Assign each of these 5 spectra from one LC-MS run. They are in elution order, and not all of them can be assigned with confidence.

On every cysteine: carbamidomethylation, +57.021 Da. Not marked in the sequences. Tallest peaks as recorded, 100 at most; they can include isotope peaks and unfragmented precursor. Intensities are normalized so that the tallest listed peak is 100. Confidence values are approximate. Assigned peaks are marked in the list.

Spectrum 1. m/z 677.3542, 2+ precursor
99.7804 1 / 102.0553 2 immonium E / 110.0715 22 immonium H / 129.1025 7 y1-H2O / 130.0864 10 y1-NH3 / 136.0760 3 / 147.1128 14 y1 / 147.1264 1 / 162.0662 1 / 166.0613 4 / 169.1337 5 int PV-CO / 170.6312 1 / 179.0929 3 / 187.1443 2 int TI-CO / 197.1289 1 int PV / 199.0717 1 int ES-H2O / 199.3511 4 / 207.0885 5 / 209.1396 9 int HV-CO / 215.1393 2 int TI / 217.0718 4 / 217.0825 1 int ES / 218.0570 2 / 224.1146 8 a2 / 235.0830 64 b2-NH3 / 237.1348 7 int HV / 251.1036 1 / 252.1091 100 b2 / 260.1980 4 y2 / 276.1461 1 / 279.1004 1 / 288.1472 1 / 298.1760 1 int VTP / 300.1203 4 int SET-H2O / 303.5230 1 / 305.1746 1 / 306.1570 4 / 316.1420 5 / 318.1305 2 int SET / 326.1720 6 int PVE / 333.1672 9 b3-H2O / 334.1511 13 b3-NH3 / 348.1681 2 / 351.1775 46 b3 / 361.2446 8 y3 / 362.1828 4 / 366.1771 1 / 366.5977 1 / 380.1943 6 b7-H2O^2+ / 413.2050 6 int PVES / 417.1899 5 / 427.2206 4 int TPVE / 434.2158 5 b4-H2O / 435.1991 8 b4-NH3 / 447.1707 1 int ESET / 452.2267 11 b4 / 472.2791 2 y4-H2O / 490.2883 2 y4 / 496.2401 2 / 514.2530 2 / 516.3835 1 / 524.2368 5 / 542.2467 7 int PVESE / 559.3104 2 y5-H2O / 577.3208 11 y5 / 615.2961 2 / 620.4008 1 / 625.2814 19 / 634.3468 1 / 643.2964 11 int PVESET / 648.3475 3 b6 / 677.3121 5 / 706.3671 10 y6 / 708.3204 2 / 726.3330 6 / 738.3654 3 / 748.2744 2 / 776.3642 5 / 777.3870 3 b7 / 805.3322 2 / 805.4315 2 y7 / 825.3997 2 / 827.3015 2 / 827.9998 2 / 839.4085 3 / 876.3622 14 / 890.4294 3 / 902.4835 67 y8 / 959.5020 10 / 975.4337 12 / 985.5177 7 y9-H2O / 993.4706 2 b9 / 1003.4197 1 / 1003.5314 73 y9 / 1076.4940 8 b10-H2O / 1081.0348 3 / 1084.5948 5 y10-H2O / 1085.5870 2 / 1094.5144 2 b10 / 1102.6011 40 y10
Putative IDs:
  NHVTPVESETIK (99%)
Precursor error: +0.2 ppm
Species: Schistosoma mansoni
Measured neutral mass: 1352.694 Da

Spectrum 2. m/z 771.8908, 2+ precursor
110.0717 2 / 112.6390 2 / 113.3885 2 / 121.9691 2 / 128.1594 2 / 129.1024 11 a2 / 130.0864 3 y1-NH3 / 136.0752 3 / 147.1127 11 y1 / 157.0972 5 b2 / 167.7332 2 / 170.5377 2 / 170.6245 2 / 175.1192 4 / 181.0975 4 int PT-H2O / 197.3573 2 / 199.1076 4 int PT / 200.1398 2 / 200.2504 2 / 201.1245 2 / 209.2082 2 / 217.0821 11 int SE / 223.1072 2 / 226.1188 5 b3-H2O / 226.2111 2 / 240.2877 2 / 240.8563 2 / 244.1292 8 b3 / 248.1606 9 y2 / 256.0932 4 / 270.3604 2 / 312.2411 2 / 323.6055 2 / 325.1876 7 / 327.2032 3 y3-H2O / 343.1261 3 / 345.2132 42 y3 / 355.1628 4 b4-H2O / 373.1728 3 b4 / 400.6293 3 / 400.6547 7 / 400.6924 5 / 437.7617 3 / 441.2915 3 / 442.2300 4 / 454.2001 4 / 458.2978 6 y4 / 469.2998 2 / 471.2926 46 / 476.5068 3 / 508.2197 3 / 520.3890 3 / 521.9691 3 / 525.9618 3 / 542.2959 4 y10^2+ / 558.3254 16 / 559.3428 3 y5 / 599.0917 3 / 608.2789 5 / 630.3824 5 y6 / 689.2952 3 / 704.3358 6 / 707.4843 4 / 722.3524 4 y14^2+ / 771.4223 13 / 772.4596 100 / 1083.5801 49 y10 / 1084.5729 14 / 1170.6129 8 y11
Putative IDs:
  VGSESPNNQATLPTK (99%)
Precursor error: -1.0 ppm
Species: Schistosoma mansoni
Measured neutral mass: 1541.767 Da

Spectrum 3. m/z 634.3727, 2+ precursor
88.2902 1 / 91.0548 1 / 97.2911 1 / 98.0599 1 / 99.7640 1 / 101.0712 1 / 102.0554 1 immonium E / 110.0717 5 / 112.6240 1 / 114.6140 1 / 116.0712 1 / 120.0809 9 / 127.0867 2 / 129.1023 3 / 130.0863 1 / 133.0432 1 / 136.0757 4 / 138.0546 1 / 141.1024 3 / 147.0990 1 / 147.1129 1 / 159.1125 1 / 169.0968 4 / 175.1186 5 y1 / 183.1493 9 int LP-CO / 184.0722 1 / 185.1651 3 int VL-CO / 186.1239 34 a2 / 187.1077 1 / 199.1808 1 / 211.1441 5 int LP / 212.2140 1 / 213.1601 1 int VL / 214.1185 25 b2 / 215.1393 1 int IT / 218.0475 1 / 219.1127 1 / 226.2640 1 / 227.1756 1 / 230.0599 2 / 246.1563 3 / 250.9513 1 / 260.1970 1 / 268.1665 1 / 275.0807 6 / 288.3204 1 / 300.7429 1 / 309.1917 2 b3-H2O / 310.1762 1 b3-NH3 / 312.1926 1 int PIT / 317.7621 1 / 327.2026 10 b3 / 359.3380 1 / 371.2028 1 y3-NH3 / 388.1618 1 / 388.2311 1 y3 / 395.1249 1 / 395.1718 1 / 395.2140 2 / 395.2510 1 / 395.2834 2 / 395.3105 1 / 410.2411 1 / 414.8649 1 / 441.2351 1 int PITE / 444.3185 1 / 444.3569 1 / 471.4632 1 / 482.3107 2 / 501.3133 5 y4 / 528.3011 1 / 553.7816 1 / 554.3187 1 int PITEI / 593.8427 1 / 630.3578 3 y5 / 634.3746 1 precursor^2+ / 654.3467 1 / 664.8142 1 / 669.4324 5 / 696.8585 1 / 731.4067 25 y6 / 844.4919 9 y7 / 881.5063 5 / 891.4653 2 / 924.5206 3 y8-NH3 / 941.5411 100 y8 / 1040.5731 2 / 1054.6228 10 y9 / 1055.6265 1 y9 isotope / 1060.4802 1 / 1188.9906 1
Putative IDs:
  NVLPITEINVR (99%)
Precursor error: +1.0 ppm
Species: Schistosoma mansoni
Measured neutral mass: 1266.731 Da

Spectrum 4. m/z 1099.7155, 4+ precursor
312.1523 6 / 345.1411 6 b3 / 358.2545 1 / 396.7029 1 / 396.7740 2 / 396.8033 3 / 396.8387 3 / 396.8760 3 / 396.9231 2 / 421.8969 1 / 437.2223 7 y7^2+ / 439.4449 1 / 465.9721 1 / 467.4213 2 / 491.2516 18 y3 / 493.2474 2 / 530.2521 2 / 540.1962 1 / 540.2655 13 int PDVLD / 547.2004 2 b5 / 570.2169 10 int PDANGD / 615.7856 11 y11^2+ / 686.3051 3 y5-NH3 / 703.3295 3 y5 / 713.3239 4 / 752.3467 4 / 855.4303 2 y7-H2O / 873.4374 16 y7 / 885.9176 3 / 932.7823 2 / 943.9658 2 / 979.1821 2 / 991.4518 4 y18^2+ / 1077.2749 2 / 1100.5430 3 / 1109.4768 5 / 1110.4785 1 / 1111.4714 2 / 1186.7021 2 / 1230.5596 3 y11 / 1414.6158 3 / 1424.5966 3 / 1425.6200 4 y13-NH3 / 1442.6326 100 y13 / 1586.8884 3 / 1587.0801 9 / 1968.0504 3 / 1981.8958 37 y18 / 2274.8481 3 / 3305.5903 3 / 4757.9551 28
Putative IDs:
  TQDSDMDGLLNHVDEDDDNDGIPDVLDPDANGDGIPDCRR (60%)
Measured neutral mass: 4394.833 Da

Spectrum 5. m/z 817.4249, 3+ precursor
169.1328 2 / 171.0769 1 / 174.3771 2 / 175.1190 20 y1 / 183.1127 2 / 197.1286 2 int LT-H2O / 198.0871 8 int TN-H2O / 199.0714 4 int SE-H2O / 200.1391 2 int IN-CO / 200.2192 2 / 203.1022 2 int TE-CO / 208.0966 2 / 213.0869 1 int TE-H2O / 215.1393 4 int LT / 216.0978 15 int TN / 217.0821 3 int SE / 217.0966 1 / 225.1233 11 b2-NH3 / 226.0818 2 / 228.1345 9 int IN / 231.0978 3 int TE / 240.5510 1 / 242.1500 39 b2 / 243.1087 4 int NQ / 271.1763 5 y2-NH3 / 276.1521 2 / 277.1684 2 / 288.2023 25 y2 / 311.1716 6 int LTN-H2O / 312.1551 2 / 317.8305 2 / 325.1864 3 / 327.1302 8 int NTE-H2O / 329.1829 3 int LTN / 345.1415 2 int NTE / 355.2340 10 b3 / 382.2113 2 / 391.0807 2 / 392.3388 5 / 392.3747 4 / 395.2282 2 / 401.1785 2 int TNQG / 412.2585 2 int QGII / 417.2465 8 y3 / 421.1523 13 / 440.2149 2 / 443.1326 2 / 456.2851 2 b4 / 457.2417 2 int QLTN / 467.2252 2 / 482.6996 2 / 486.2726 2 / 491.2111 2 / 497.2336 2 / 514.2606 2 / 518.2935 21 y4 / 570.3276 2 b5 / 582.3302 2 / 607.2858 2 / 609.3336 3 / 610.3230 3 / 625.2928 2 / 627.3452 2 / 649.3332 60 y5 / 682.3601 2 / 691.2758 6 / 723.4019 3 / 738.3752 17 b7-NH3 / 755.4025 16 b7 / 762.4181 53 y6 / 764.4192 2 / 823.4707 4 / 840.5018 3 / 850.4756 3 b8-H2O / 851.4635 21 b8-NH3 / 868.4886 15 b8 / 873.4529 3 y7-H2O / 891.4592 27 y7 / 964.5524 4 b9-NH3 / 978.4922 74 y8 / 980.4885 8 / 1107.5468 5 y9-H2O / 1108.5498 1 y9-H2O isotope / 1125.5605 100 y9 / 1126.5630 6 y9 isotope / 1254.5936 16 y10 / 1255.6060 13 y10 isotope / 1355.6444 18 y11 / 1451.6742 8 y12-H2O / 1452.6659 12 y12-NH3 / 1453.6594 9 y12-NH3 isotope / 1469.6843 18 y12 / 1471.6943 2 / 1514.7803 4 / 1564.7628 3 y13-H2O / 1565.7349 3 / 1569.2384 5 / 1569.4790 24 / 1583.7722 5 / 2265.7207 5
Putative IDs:
  IQLTNQGIINTEFSEIMTELR (65%)
  IQLTNGQIINTEFSEIMTELR (30%)
Measured neutral mass: 2449.253 Da

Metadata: Species: Schistosoma mansoni. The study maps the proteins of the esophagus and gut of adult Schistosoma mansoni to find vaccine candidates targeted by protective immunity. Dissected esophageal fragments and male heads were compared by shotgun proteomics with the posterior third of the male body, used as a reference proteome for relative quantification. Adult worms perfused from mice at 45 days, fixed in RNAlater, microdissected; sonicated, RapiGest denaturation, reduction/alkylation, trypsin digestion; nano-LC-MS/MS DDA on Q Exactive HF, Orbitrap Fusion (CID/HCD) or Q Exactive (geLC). The sample: material: esophageal fragment; time: adult, 45 days after mouse infection. For digestion, trypsin was used.